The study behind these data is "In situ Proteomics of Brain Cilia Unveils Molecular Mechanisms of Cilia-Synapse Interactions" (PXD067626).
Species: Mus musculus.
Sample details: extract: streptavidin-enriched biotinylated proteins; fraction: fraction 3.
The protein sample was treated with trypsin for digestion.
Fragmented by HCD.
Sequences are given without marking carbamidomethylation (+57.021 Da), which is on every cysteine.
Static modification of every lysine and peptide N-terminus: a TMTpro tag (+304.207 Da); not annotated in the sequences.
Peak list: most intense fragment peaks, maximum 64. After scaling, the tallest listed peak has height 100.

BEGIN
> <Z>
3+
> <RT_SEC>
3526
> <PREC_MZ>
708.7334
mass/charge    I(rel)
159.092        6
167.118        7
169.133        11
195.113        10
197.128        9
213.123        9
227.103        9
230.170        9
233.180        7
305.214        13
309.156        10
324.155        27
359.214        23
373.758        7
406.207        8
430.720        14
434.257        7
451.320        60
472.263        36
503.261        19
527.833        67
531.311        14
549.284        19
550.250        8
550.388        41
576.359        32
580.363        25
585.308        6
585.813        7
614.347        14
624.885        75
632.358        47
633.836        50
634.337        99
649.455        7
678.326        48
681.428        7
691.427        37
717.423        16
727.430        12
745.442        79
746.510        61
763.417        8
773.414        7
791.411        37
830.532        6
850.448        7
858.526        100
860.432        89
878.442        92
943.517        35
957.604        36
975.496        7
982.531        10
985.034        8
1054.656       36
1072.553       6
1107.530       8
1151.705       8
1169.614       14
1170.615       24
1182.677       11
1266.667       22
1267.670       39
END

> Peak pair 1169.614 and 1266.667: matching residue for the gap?
Observed 97.053, residue mass 97.053, matched to proline (P).

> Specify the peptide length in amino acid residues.
The peptide has 13 residues.

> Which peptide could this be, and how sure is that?
PETILPPEPEHEK
Est. probability: 0.99
Competing matches: none found

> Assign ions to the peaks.
- cleaved tag, 305.214
- int PPE, 324.155
- y3 2+, 359.214
- y1, 451.320
- y5 2+, 472.263
- b2, 531.311
- int PPEPE, 550.250
- y2, 580.363
- y7 2+, 585.308
- y7 2+ M+1, 585.813
- b3-H2O, 614.347
- b3, 632.358
- y8 2+, 633.836
- y3, 717.423
- b4-H2O, 727.430
- b4, 745.442
- a5, 830.532
- b5, 858.526
- y5, 943.517
- y6, 1072.553
- y7, 1169.614
- y8, 1266.667

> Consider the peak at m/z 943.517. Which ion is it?
The m/z 943.517 peak is y5, meaning the last 5 residues (PEHEK), charge 1+.

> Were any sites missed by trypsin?
Missed sites: 0.

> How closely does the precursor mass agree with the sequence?
With a calculated m/z of 708.7326, the error comes to +1.1 ppm.

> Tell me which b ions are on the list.
b2, b3, b4 and b5.